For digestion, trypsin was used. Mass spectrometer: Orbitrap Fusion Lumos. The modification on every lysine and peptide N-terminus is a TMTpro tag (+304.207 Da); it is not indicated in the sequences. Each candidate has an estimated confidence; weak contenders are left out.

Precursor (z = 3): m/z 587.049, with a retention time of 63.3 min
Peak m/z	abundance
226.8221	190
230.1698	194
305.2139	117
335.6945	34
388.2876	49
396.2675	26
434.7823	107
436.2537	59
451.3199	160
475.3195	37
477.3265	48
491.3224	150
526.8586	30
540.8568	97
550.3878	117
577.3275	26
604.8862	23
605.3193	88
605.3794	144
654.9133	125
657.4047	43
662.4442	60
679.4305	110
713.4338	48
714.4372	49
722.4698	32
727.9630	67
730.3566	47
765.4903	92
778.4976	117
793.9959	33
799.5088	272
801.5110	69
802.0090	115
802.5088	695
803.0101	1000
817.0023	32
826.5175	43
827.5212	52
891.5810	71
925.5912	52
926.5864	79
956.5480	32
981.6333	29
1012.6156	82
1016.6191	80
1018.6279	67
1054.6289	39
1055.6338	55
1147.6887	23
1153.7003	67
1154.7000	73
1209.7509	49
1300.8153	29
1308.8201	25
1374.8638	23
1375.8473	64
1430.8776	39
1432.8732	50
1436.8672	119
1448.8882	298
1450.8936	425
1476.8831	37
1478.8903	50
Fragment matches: {"451.32": "y1 +K", "550.39": "y2 +V", "679.43": "y3 +E", "778.50": "y4 +V", "891.58": "y5 +I", "662.44": "y6 2+ +K", "436.25": "b1 +M", "434.78": "b2 2+ +K", "981.63": "b3 +I", "491.32": "b3 2+", "540.86": "b4 2+ +V", "1209.75": "b5 +E", "605.38": "b5 2+", "1308.82": "b6 +V", "654.91": "b6 2+", "305.21": "cleaved tag"}
Ranked matches:
  MKIVEVK (prob. 0.99)
Matched intensity: 23%
Bonds covered: 6 of 6
Neutral mass: 1758.125 Da